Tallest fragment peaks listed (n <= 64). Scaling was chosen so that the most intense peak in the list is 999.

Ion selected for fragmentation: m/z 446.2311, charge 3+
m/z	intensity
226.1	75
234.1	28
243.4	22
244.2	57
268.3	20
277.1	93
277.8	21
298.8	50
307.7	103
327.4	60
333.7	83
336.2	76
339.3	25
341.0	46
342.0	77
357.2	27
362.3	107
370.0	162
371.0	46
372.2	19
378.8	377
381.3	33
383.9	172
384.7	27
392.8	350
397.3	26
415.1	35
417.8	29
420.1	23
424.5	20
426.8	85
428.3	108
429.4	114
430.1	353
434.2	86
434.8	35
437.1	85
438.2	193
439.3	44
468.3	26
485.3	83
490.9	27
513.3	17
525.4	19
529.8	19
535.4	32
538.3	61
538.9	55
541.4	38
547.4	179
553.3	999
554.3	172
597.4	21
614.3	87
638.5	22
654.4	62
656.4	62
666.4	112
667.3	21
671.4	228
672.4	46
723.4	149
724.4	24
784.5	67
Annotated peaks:
- 226.1: b2-H2O
- 234.1: y2
- 244.2: b2
- 277.1: y5^2
- 307.7: b5^2
- 333.7: y6^2
- 336.2: b6^2
- 357.2: b3
- 362.3: y7^2
- 381.3: y3
- 383.9: b7-H2O^2
- 392.8: b7^2
- 426.8: y8^2
- 438.2: y4
- 439.3: y4 iso1
- 485.3: b4
- 490.9: y9^2
- 547.4: y10^2
- 553.3: y5
- 554.3: y5 iso1
- 614.3: b5
- 666.4: y6
- 667.3: y6 iso1
- 671.4: b6
- 672.4: b6 iso1
- 723.4: y7
- 724.4: y7 iso1
- 784.5: b7
Best candidate: DKLQEGIDGFSK
Match probability: 99%
Mods: none
Molecular formula: C58H93N15O21
Mass error: +3.3 ppm
Bonds covered: 9 of 11
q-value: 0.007
Precursor neutral mass: 1335.671 Da
Termini: one end was not made by the enzyme
Order not shown by the fragments: D1-K2, S11-K12

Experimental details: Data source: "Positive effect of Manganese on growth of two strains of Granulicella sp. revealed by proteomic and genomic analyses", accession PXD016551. The sample comes from Granulicella sp. Sample conditions: strain: WH15; genome: CP042596; material: cells (cytosolic protein extract); time: day 4 of growth; medium: PSYL5 medium. The digest was prepared with trypsin. Run on LTQ Orbitrap Velos, fragmented with CID. Expect fragment mass errors of up to 0.5 m/z.